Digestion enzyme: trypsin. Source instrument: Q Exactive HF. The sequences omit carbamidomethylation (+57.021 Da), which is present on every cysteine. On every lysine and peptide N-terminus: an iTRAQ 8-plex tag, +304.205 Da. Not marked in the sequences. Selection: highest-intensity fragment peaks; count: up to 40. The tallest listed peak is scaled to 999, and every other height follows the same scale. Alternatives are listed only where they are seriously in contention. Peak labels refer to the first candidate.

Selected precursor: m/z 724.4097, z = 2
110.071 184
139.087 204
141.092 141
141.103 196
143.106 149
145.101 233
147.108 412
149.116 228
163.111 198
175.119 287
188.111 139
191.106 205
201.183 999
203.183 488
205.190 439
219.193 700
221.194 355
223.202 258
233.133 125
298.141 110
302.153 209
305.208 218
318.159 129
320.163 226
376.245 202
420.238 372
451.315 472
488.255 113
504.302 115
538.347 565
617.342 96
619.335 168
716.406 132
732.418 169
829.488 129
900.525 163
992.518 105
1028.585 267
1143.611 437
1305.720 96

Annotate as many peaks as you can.
| m/z | ion |
|---|---|
| 175.119 | y1 |
| 617.342 | y6 |
| 716.406 | y7 |
| 829.488 | y8 |
| 900.525 | y9 |
| 1028.585 | y10 |
| 420.238 | b1 |
| 619.335 | b3 |
| 732.418 | b4 |

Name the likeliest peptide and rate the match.
DQAIVSAVANR 99%

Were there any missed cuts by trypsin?
No site was missed.

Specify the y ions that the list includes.
y1, y6, y7, y8, y9 and y10.